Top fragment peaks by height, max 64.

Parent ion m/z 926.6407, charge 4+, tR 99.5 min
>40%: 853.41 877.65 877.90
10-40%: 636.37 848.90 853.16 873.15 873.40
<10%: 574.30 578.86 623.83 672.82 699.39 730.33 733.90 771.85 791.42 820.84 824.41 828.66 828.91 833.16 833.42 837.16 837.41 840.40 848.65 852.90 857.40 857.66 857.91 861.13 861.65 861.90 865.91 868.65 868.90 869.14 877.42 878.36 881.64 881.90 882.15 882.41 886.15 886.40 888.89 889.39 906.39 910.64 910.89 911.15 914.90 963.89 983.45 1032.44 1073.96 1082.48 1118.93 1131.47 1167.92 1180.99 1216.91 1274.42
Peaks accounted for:
- 672.82: y8++
- 730.33: y9++ +D
- 820.84: y10++ +T[+79.9663]
- 878.36: y11++ +D
- 963.89: y13++ +GN
- 1216.91: y17++
- 1274.42: y18++ +D
- 578.86: b6++
- 636.37: b7++ +D
- 889.39: b11++
- 1032.44: b14++ +GND
- 574.30: y7-H3PO4++
- 623.83: y8-H3PO4++
- 771.85: y10-H3PO4++
- 914.90: y13-H3PO4++
- 1167.92: y17-H3PO4++
- 699.39: b9-H3PO4++
- 840.40: b11-H3PO4++
- 983.45: b14-H3PO4++
- 1073.96: b15-H3PO4++
- 1131.47: b16-H3PO4++
- 910.64: precursor-CH4SO++++
- 910.89: precursor-CH4SO++++ isotope
- 911.15: precursor-CH4SO++++ 2nd isotope
Match: [+229.1629]-K[+229.1629]NILNDDGS[+79.9663]S[+79.9663]DGNDT[+79.9663]DVHS[+79.9663]M[+15.9949]FDRK[+229.1629] - highly likely, 90%
Formula: C132[13C]12H234N37[15N]3O63P4S; Calculated mass: 3702.5321 Da; Precursor error: +0.4 ppm; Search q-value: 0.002; Taxon: Plasmodium falciparum; Observed mass: 3702.534 Da; Residues whose order the peaks leave open: K1-D6, G8-D11, G12-N13, V17-K24

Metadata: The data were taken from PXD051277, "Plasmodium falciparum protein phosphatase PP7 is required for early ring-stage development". The sample was taken from Plasmodium falciparum 3D7. Conditions of this sample: strain: 3D7 DiCre PP7-HA:loxP; material: schizonts (saponin-lysed parasite pellet); medium: RPMI 1640 with Albumax II in human erythrocytes; extract: SMOAC phosphopeptide enrichment, basic reversed-phase fractionation; tmt channels: vehicle (DMSO) vs rapamycin-induced PP7 disruption, 5 each; fraction: fraction 4. The protease here was trypsin. The spectra come from Orbitrap Eclipse, and fragmentation was by CID.